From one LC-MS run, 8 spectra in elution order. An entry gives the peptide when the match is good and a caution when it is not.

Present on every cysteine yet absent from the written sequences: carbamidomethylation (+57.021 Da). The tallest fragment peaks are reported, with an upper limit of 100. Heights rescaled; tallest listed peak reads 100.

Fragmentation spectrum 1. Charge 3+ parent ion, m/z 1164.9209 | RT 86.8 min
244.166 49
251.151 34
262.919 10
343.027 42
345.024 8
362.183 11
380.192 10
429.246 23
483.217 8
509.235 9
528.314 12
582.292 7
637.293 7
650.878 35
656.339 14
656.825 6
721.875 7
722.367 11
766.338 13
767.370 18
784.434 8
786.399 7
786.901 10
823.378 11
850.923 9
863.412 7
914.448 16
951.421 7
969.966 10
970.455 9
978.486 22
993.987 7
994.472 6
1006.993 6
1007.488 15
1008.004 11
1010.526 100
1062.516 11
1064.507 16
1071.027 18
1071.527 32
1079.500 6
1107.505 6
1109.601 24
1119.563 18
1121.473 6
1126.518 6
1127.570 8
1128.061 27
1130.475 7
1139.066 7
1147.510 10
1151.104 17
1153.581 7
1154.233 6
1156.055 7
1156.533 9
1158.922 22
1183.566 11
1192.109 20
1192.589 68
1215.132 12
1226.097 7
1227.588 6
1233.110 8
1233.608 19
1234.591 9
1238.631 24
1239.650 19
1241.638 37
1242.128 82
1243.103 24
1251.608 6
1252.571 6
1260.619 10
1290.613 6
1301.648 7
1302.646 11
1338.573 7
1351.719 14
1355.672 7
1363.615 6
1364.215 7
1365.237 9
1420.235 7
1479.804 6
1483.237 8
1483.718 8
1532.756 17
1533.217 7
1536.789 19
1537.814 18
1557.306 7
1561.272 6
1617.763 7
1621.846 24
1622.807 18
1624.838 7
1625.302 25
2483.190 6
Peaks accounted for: 244.166 y2 +PK; 429.246 y4 +GQ; 528.314 y5 +V; 784.434 y7 +QQ; 1010.526 y9 +PE; 1109.601 y10 +V; 1238.631 y11 +E; 1351.719 y12 +L; 1537.814 y14 +GQ[Deamidated]; 1215.132 y21++; 1364.215 y24++ +GQL; 1557.306 y27++ +EQE; 251.151 b2 +HL; 380.192 b3 +E; 509.235 b4 +E; 637.293 b5 +Q; 766.338 b6 +E; 951.421 b8 +GQ; 1064.507 b9 +L; 1192.589 b10 +K; 721.875 b12++ +HL; 786.399 b13++ +E; 914.448 b15++ +QQ; 978.486 b16++ +Q; 1006.993 b17++ +G; 1071.527 b18++ +Q[Deamidated]; 1128.061 b19++ +L; 2483.190 b21 +EV; 1242.128 b21++; 1483.237 b25++; 1532.756 b26++ +V; 1561.272 b27++ +G; 1625.302 b28++ +Q; 1355.672 y24-NH3++; 1420.235 y25-NH3++; 362.183 b3-H2O; 656.825 b11-NH3++; 969.966 b16-NH3++; 1062.516 b18-H2O++; 1119.563 b19-NH3++; 1183.566 b20-H2O++; 1233.110 b21-H2O++; 1233.608 b21-NH3++; 1158.922 parent-H2O+++; 483.217 internal PEQQ; 582.292 internal PEQQV; 786.901 b13++ isotope; 1007.488 b17++ isotope
Best candidate: HLEEQEGQLKHLEQQQGQ[Deamidated]LEVPEQQVGQPK
Chance of being right: 70%
Other candidates: HLEEQEGQLKHLEQQQ[Deamidated]GQLEVPEQQVGQPK (10%); HLEEQEGQLKHLEQ[Deamidated]QQGQLEVPEQQVGQPK (10%)
Positional isomers that this scan does not fully resolve.
Measured neutral mass: 3491.741 Da

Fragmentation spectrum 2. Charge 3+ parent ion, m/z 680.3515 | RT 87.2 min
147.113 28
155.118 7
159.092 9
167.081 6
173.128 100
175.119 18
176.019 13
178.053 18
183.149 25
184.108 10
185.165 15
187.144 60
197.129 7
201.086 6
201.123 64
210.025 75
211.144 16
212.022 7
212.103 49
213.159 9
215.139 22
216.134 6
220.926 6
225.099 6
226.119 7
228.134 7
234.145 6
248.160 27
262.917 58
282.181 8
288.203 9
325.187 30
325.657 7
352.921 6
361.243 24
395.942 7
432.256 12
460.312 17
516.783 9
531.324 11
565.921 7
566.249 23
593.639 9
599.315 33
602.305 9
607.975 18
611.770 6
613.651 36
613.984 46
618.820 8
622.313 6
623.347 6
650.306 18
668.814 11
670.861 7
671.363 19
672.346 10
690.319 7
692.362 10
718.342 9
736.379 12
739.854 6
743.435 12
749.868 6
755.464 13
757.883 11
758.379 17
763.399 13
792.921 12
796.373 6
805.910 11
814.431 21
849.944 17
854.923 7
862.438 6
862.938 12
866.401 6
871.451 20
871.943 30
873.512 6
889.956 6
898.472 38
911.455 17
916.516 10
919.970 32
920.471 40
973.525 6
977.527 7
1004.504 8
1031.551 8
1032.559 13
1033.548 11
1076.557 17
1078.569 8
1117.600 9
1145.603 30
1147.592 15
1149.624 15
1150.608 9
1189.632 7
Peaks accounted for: 147.113 y1 +K; 248.160 y2 +T; 361.243 y3 +L; 460.312 y4 +V; 916.516 y8; 1076.557 y9 +C; 1189.632 y10 +L; 692.362 y12++ +GH; 757.883 y13++ +M; 814.431 y14++ +L; 871.451 y15++ +N; 919.970 y16++ +P; 613.651 y16+++; 201.123 b2 +VT; 805.910 y14-NH3++; 862.438 y15-H2O++; 862.938 y15-NH3++; 911.455 y16-NH3++; 173.128 a2; 325.187 internal PNL; 650.306 internal PNLMGH; 613.984 y16+++ isotope; 758.379 y13++ isotope; 920.471 y16++ isotope
Best candidate: VTPNLMGHLCGNQR[Deamidated]VLTK
Chance of being right: 85%
Other candidates: other (15%)
Elemental formula: C86H147N27O26S2
Measured neutral mass: 2038.033 Da
Order not fixed by the main ion series: V1-T2, G7-H8, G11-R14

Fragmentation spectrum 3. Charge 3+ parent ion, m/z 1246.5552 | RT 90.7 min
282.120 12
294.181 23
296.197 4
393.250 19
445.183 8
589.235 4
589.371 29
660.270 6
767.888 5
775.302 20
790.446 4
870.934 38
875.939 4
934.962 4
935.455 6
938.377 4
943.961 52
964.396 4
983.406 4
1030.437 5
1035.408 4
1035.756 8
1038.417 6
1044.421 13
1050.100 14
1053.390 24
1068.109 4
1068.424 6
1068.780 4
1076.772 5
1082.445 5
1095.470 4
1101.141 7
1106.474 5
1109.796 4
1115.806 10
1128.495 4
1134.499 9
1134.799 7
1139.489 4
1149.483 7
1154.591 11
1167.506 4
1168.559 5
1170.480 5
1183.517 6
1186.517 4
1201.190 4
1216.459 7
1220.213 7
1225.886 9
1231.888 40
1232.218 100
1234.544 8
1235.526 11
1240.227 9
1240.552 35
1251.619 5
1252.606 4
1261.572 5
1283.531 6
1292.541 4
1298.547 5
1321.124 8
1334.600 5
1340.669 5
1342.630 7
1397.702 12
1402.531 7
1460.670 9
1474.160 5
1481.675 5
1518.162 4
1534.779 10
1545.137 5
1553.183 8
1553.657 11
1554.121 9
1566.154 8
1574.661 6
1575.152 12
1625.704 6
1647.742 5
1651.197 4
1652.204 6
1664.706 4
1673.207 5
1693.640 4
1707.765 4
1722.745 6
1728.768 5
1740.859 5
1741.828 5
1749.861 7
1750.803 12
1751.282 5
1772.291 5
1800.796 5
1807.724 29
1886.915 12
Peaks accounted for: 294.181 y2 +FK; 393.250 y3 +V; 589.371 y5 +PV; 790.446 y7 +SN; 1154.591 y10 +SYN; 1340.669 y12 +SV; 1397.702 y13 +G; 1534.779 y14 +H; 767.888 y14++; 875.939 y16++ +SQ[Deamidated]; 1342.630 y24++; 1481.675 y26++ +YD; 282.120 b3 +HGS; 445.183 b4 +Y; 589.235 b6 +GS; 660.270 b7 +A; 775.302 b8 +D; 938.377 b9 +Y; 1053.390 b10 +D; 1216.459 b11 +Y; 1402.531 b13 +GE; 1693.640 b16 +SGF; 1170.480 b21++; 1574.661 b29++; 935.455 y17-H2O++; 1252.606 y23-NH3++; 1283.531 b24-NH3++; 1240.227 parent-H2O+++; 1240.552 parent-NH3+++; 296.197 internal PVV; 1575.152 b29++ isotope
Best candidate: HGSYGSADYDYGESGFRHSQ[Deamidated]HGSVSYNSNPVVFK at M+1
Chance of being right: 65%
Other candidates: HGSYGSADYDYGESGFRHSQHGSVSYNSNPVVFK at M+2 (25%)
A deamidated peptide is hard to tell from a heavier isotope of the unmodified one.
Measured neutral mass: 3736.644 Da (M+1 peak)

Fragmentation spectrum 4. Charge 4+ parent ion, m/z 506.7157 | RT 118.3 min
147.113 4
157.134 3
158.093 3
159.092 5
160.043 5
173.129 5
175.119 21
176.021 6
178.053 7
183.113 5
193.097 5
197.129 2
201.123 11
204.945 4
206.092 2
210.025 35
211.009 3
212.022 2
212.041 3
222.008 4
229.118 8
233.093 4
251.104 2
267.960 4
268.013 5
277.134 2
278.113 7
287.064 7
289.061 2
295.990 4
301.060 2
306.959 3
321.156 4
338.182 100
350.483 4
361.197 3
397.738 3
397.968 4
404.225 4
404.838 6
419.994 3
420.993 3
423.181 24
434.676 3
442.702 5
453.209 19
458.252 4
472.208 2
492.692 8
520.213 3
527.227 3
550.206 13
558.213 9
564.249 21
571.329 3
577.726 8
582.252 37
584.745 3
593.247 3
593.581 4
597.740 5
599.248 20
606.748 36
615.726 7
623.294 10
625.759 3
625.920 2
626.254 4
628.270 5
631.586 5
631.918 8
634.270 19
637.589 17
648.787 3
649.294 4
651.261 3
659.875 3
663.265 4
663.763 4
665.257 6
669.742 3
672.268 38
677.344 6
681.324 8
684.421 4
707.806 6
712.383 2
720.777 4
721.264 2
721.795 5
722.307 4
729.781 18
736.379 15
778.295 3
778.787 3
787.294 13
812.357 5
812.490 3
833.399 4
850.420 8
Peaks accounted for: 175.119 y1 +R; 338.182 y2 +Y; 453.209 y3 +D; 582.252 y4 +E; 681.324 y5 +V; 812.357 y6 +M; 669.742 y10++; 527.227 y12+++ +LK; 599.248 y14+++ +SE; 637.589 y15+++ +D; 229.118 b2 +LD; 606.748 b10++; 672.268 b11++ +M; 721.795 b12++ +V; 158.093 y1-NH3; 321.156 y2-NH3; 597.740 b10-H2O++; 663.265 b11-H2O++; 201.123 a2; 663.763 b11-H2O++ isotope
Best candidate: LDSELKNMQDMVEDYR plus a calcium ion in place of two protons (+37.947 Da), site not determined
Chance of being right: 90%
Measured neutral mass: 2022.834 Da

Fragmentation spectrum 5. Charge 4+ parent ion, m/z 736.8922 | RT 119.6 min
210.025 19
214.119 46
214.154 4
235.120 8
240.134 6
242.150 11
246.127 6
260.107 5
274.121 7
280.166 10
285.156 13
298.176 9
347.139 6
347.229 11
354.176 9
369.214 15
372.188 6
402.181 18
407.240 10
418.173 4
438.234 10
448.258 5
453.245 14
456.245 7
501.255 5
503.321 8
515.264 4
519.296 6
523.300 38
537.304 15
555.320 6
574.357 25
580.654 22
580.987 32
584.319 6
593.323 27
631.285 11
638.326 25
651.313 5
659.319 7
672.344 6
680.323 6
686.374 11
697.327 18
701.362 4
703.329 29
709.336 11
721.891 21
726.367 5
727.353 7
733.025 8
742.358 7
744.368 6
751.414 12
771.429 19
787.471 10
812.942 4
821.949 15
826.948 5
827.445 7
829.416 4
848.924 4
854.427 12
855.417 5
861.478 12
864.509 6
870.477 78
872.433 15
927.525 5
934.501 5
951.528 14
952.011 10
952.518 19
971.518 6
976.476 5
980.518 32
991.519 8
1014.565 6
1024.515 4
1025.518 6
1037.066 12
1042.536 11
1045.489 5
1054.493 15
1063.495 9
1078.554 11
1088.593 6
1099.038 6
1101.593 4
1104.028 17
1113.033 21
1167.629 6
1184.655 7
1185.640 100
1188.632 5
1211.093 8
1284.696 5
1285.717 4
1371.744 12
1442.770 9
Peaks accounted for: 523.300 y4; 638.326 y5 +N[Deamidated]; 751.414 y6 +I; 951.528 y8 +SI; 1088.593 y9 +H; 1185.640 y10 +P; 593.323 y10++; 1284.696 y11 +V; 1371.744 y12 +S; 686.374 y12++; 1442.770 y13 +A; 721.891 y13++; 771.429 y14++ +V; 821.949 y15++ +T; 870.477 y16++ +P; 580.654 y16+++; 952.011 y17++ +Y; 980.518 y18++ +G; 1037.066 y19++ +I; 214.119 b2 +NV; 285.156 b3 +A; 372.188 b4 +S; 631.285 b6 +VC; 744.368 b7 +L; 872.433 b8 +Q; 1042.536 b10 +IG; 934.501 y8-NH3; 1167.629 y10-H2O; 584.319 y10-H2O++; 812.942 y15-H2O++; 861.478 y16-H2O++; 971.518 y18-H2O++; 354.176 b4-H2O; 453.245 b5-H2O; 726.367 b7-H2O; 727.353 b7-NH3; 854.427 b8-H2O; 1024.515 b10-H2O; 1025.518 b10-NH3; 214.154 internal LQ-CO; 235.120 internal PH; 242.150 internal LQ; 246.127 internal CL-CO; 260.107 internal VC; 274.121 internal CL; 280.166 internal PTV-H2O; 298.176 internal PTV; 347.139 internal SVC; 369.214 internal PTVA; 402.181 internal CLQ; 418.173 internal ASVC; 456.245 internal PTVAS; 515.264 internal CLQI; 580.987 y16+++ isotope; 952.518 y17++ isotope
Best candidate: NVASVCLQIGYPTVASVPHSIIN[Deamidated]GYKR
Chance of being right: 99%
Elemental formula: C131H210N36O39S
Measured neutral mass: 2943.540 Da
Order not fixed by the main ion series: N1-V2, V5-C6, S20-I21, G24-R27

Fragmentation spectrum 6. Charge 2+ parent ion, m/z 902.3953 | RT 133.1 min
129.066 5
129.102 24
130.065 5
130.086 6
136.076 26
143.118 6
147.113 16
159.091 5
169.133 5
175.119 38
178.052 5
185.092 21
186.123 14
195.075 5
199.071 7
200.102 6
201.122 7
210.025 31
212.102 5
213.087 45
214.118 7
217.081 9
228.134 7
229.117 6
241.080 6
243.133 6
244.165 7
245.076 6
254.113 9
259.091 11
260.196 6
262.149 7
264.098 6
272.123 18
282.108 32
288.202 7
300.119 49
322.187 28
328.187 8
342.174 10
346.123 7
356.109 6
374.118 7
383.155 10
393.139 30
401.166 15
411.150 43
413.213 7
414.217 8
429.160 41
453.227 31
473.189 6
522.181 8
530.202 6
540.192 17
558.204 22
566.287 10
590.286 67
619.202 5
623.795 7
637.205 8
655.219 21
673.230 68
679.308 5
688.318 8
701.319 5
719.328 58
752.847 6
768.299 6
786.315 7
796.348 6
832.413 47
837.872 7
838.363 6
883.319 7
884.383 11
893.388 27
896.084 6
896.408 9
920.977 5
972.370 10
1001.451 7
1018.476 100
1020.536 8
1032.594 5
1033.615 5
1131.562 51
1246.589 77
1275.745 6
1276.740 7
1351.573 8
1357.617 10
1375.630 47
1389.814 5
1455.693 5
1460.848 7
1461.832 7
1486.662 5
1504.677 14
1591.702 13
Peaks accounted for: 175.119 y1 +R; 322.187 y2 +F; 453.227 y3 +M; 590.286 y4 +H; 719.328 y5 +E; 832.413 y6 +L; 1018.476 y8 +DA; 1131.562 y9 +L; 566.287 y9++; 1246.589 y10 +D; 623.795 y10++; 1375.630 y11 +E; 688.318 y11++; 1504.677 y12 +E; 752.847 y12++; 1591.702 y13 +S; 796.348 y13++; 213.087 b2 +[Delta:H(2)C(2)]-EG; 300.119 b3 +S; 429.160 b4 +E; 558.204 b5 +E; 673.230 b6 +D; 786.315 b7 +L; 972.370 b9 +DA; 1351.573 b12 +LEH; 701.319 y5-H2O; 1001.451 y8-NH3; 1357.617 y11-H2O; 679.308 y11-H2O++; 1486.662 y12-H2O; 195.075 b2-H2O; 282.108 b3-H2O; 411.150 b4-H2O; 540.192 b5-H2O; 655.219 b6-H2O; 768.299 b7-H2O; 185.092 a2; 272.123 a3; 401.166 a4; 893.388 parent-H2O++; 199.071 internal SE-H2O; 201.122 internal DL-CO; 217.081 internal SE; 229.117 internal DL; 241.080 internal EE-H2O; 243.133 internal LE; 245.076 internal ED; 259.091 internal EE; 346.123 internal SEE; 356.109 internal EED-H2O; 374.118 internal EED; 473.189 internal EDLD
Best candidate: [Delta:H(2)C(2)]-EGSEEDLDALEHMFR
Chance of being right: 85%
Other candidates: other (15%)
Measured neutral mass: 1802.776 Da
Order not fixed by the main ion series: E1-G2, D8-A9

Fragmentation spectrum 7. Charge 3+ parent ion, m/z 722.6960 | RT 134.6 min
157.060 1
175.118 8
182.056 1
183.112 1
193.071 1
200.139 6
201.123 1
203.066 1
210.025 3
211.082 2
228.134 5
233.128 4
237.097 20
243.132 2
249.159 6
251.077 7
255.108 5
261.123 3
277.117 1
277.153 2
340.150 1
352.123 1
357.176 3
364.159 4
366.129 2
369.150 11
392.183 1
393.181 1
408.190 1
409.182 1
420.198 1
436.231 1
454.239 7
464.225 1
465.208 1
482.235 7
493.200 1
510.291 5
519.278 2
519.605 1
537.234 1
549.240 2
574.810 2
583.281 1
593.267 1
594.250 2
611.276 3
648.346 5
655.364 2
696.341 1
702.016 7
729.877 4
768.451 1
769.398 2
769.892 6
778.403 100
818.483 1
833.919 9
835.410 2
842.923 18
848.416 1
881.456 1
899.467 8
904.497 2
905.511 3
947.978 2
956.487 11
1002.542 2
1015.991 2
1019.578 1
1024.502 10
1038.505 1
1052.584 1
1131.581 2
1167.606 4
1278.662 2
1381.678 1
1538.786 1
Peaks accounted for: 175.118 y1 +R; 1019.578 y8; 510.291 y8++; 574.810 y9++ +E; 648.346 y10++ +F; 729.877 y11++ +Y; 778.403 y12++ +P; 842.923 y13++ +E; 899.467 y14++ +L; 956.487 y15++ +N; 255.108 b2 +TH[Oxidation]; 369.150 b3 +N; 482.235 b4 +L; 611.276 b5 +E; 655.364 y5-NH3; 768.451 y6-NH3; 1002.542 y8-NH3; 1131.581 y9-NH3; 1278.662 y10-NH3; 769.398 y12-H2O++; 769.892 y12-NH3++; 833.919 y13-H2O++; 947.978 y15-NH3++; 1024.502 y16-NH3++; 237.097 b2-H2O; 352.123 b3-NH3; 464.225 b4-H2O; 465.208 b4-NH3; 593.267 b5-H2O; 594.250 b5-NH3; 454.239 a4; 583.281 a5; 200.139 internal NL-CO; 228.134 internal NL; 233.128 internal PY-CO; 243.132 internal LE; 261.123 internal PY; 277.117 internal FE; 357.176 internal NLE; 408.190 internal PYF; 537.234 internal EPYF
Best candidate: TH[Oxidation]NLEPYFESFINNLRR
Chance of being right: 75%
Other candidates: other (25%)
Measured neutral mass: 2165.066 Da

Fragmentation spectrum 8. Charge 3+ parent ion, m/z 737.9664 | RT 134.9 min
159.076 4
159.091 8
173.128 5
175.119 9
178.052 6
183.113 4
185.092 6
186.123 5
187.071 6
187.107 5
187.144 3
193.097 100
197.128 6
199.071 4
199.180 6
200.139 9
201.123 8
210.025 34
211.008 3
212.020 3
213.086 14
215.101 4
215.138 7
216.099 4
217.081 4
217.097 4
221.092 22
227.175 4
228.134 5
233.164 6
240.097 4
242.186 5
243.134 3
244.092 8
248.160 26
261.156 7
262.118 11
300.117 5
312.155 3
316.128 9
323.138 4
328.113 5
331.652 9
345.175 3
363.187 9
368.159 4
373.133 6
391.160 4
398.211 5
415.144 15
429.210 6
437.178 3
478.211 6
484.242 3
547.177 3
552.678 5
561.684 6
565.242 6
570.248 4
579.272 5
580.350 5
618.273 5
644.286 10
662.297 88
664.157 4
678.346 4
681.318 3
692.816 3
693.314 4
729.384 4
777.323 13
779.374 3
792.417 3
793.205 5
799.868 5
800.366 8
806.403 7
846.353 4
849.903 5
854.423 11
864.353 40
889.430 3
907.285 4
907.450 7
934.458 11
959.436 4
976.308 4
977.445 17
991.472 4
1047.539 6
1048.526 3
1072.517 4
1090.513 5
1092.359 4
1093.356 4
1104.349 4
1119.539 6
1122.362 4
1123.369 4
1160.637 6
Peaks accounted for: 248.160 y2 +TK; 363.187 y3 +D; 478.211 y4 +D; 565.242 y5 +S; 662.297 y6 +P; 331.652 y6++; 777.323 y7 +D; 864.353 y8 +S; 977.445 y9 +L; 1090.513 y10 +I; 221.092 b2 +GY; 368.159 b3 +F; 664.157 b5 +NE[Cation:Fe]; 793.205 b6 +E; 1122.362 b9 +LSE; 345.175 y3-H2O; 644.286 y6-H2O; 323.138 y6-NH3++; 846.353 y8-H2O; 959.436 y9-H2O; 1072.517 y10-H2O; 1104.349 b9-H2O; 193.097 a2; 173.128 internal LS-CO; 183.113 internal LS-H2O; 185.092 internal PS; 199.071 internal SE-H2O; 199.180 internal IL-CO; 201.123 internal LS; 213.086 internal DP; 215.138 internal EL-CO; 217.081 internal SE; 227.175 internal IL; 243.134 internal EL; 262.118 internal FN; 300.117 internal SDP; 415.144 internal DPSD; 1123.369 b9 isotope
Best candidate: GYFNEELSEILSDPSDDTK, carrying an iron(III) ion in place of three protons (+52.911 Da) at an undetermined site
Chance of being right: 90%
Measured neutral mass: 2210.877 Da

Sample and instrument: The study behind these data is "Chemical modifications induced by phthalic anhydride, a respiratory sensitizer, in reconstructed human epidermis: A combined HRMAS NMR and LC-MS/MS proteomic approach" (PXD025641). The origin of the sample is Homo sapiens. Sample details: material: reconstructed human epidermis. Enzyme: trypsin. Spectra were acquired on Q Exactive HF.